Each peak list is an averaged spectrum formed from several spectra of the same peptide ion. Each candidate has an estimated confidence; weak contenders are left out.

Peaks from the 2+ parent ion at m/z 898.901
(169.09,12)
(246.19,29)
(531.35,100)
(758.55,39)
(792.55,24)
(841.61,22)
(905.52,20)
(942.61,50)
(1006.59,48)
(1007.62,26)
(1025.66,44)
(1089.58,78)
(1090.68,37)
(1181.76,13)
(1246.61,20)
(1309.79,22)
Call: GWDEGVM(+15.99)TM(+15.99)QVGEVAR
Confidence: high
Formula: C74H117N21O27S2; Calculated monoisotopic mass: 1795.7869 Da
Ions assigned:
* 246.19 = y2
* 531.35 = y5
* 758.55 = y7
* 905.52 = y8
* 1006.59 = y9
* 1007.62 = y9 M+1
* 1309.79 = y12

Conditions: Sample from Zea mays. Tandem mass spectra were obtained by HCD. Expect fragment mass errors of up to 0.5 m/z.